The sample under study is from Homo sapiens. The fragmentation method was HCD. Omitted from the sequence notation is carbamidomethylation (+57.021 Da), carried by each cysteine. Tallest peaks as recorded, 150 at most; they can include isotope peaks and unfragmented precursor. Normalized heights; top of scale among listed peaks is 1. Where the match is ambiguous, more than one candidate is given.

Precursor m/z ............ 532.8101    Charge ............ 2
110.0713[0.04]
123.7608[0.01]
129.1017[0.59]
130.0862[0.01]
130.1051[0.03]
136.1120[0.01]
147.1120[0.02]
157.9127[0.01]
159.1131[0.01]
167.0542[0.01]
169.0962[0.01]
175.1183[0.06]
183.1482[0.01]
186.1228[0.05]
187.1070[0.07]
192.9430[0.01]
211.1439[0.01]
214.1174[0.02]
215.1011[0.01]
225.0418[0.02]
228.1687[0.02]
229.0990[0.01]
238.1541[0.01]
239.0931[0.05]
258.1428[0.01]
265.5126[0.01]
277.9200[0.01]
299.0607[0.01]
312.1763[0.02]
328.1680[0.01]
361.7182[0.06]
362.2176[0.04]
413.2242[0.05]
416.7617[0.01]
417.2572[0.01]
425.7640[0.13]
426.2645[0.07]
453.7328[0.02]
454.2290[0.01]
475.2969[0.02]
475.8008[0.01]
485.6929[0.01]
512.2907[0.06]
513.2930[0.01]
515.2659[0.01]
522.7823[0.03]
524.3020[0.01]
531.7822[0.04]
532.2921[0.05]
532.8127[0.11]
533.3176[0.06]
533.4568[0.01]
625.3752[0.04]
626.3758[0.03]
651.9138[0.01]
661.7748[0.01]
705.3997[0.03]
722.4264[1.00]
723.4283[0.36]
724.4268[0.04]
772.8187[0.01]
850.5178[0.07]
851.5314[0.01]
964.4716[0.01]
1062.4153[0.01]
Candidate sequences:
1) N(+0.98)VKPLVTHR (confidence 99%)
Modified residues: deamidation on N1
Calculated mass: 1063.6138 Da
Explained intensity: 68%
Species: Homo sapiens
Measured neutral mass: 1063.606 Da
Stretches of unproven order: none
Peaks accounted for: [(110.0713, "imm H"), (175.1183, "y(1)"), (183.1482, "internal PL-CO"), (187.1070, "a(2)"), (211.1439, "internal PL"), (215.1011, "b(2)"), (228.1687, "internal VK"), (312.1763, "y(2)"), (361.7182, "y(6)++"), (362.2176, "y(6)++ isotope"), (413.2242, "y(3)"), (416.7617, "y(7)-H2O++"), (425.7640, "y(7)++"), (426.2645, "y(7)++ isotope"), (475.2969, "y(8)++"), (475.8008, "y(8)++ isotope"), (512.2907, "y(4)"), (513.2930, "y(4) isotope"), (524.3020, "p-NH3++"), (532.8127, "p++"), (533.3176, "p++ isotope"), (625.3752, "y(5)"), (626.3758, "y(5) isotope"), (705.3997, "y(6)-NH3"), (722.4264, "y(6)"), (723.4283, "y(6) isotope"), (724.4268, "y(6) 2nd isotope"), (850.5178, "y(7)")]